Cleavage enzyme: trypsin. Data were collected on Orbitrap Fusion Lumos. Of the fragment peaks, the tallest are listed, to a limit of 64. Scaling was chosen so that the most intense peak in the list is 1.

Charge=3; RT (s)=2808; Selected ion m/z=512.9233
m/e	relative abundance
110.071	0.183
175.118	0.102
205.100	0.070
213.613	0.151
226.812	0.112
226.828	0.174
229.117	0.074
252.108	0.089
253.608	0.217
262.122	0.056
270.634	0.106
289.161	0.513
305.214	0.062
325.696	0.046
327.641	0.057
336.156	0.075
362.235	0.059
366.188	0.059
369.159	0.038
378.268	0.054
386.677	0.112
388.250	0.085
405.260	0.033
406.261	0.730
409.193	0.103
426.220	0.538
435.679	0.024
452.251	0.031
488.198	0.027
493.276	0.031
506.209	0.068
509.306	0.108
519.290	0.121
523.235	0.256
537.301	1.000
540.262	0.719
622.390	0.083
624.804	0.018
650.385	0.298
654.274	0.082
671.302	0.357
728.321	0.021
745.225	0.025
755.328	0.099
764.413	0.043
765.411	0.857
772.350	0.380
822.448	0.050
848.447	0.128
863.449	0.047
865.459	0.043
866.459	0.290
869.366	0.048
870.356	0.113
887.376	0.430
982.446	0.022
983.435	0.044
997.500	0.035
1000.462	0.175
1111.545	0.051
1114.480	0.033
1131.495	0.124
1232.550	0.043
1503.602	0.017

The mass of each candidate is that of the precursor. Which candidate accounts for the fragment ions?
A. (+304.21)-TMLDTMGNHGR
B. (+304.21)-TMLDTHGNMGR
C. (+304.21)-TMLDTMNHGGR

Candidate C. Number of matched b and y ions: 16 for A, 13 for B and 21 for C.

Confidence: firm, 99%
Labelled peaks:
175.118  y1
289.161  y3
426.220  y4
213.613  y4++
540.262  y5
270.634  y5++
671.302  y6
336.156  y6++
772.350  y7
386.677  y7++
887.376  y8
1000.462  y9
1131.495  y10
406.261  b1
537.301  b2
650.385  b3
765.411  b4
866.459  b5
997.500  b6
1111.545  b7
624.804  b8++
409.193  y4-NH3
205.100  y4-NH3++
523.235  y5-NH3
262.122  y5-NH3++
654.274  y6-NH3
327.641  y6-NH3++
755.328  y7-NH3
869.366  y8-H2O
870.356  y8-NH3
435.679  y8-NH3++
982.446  y9-H2O
983.435  y9-NH3
1114.480  y10-NH3
519.290  b2-H2O
848.447  b5-H2O
378.268  a1
509.306  a2
622.390  a3
229.117  int LD
252.108  int NH
110.071  H immonium
305.214  intact tag